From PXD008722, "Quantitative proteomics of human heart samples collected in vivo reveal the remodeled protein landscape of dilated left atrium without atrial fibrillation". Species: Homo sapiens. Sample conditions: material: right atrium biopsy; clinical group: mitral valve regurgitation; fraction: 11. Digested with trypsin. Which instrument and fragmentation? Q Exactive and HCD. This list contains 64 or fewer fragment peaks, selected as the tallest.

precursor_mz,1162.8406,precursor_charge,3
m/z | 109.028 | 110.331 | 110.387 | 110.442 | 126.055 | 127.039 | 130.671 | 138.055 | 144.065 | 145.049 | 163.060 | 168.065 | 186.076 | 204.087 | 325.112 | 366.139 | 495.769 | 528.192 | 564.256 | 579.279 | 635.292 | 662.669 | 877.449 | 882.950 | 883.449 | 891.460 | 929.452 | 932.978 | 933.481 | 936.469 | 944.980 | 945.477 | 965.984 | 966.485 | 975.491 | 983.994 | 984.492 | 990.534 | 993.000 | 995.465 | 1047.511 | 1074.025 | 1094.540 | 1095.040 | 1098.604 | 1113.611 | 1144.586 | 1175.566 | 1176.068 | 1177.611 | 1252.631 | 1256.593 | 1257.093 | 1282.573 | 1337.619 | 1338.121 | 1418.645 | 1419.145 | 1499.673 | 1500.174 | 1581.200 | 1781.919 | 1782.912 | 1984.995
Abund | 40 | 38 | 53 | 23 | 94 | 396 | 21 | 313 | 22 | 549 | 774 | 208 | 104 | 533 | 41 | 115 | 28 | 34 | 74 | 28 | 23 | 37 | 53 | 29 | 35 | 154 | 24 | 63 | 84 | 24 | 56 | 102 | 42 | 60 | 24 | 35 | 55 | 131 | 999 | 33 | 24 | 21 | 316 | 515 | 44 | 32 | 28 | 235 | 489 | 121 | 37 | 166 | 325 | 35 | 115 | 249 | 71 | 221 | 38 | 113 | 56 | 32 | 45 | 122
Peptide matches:
- TN[Glycan:HexNAc2Hex8]VSKFDLPNREAYK as its M+2 isotope | 90%
Mods: an N-glycan of composition HexNAc2Hex8 on N2
Calculated monoisotopic mass: 3483.4921 Da
Matched intensity: 59%
Bond coverage: 3 of 14
Stretches of unproven order: T1-K5, F6-D7, P9-K15
Peaks accounted for: oxonium HexNAc fragment = 138.055; oxonium HexNAc fragment = 144.065; oxonium HexNAc-2H2O = 168.065; oxonium HexNAc-H2O = 186.076; oxonium HexNAc = 204.087; oxonium HexHexNAc = 366.139; y8 2+ = 495.769; oxonium Hex2HexNAc = 528.192; y7 = 877.449; Y0 2+ = 891.460; y8 = 990.534; Y1 2+ = 993.000; Y2 2+ = 1094.540; Y2 2+ M+1 = 1095.040; Y3 2+ = 1175.566; Y3 2+ M+1 = 1176.068; y10 = 1252.631; Y4 2+ = 1256.593; Y4 2+ M+1 = 1257.093; Y5 2+ = 1337.619; Y5 2+ M+1 = 1338.121; Y0 = 1781.919; Y0 M+1 = 1782.912; Y1 = 1984.995